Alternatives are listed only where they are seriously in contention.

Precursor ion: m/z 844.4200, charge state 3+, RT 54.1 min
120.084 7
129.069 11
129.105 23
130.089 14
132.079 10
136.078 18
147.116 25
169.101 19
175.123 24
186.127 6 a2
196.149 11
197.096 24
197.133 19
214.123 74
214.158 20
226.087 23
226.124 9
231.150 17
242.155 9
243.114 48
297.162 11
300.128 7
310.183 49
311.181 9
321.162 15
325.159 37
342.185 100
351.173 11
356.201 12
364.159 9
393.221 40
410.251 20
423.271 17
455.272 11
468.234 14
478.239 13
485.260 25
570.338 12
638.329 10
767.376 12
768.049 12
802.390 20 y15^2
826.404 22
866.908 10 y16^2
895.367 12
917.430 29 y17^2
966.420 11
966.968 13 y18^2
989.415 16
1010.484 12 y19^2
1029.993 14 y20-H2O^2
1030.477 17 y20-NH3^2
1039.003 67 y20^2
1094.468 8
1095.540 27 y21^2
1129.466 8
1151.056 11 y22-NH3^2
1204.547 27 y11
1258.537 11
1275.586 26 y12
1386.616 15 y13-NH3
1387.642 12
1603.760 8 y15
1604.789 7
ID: VNQIGSVTESLQAC[Carbamidomethyl]KLAQAN[Deamidated]GWGV 80% or VNQIGSVTESLQAC[Carbamidomethyl]KLAQ[Deamidated]ANGWGV 5%
Same sequence; the site is what is uncertain.
From protein: Alpha-enolase (ENO1, P06733); Position in protein: 344-367; Species: Homo sapiens; Observed mass: 2530.238 Da

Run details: The analysed material came from Homo sapiens. Precursor fragmentation: HCD.